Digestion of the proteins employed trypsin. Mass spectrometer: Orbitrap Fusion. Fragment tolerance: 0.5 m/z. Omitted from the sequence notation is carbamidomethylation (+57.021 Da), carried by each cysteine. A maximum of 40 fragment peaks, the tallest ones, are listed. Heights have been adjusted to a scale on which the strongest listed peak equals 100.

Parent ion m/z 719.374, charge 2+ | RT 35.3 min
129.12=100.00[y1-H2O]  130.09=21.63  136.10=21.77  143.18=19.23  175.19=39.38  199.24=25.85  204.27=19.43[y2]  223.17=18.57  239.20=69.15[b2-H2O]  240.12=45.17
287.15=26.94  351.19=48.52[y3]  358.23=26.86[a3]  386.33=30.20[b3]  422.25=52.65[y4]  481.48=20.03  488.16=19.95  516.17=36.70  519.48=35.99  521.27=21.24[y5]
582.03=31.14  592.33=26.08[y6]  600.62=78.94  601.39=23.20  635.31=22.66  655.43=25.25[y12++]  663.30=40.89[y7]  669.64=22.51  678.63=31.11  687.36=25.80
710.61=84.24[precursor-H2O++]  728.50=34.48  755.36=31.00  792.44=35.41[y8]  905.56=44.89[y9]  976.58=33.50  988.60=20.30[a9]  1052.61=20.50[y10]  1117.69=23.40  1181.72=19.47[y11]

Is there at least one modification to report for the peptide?
Affirmative: oxidation on M11.

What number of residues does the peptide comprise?
Its length is 13 residues.

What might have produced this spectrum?
QKEFIEAAVAM(ox)GK
Probability: 0.99
Not ruled out: n/a

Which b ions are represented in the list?
b3.

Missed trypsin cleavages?
n = 1; after K2.

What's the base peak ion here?
The ion y1-H2O accounts for m/z 129.12: the last residue (K), charge 1+ after loss of water.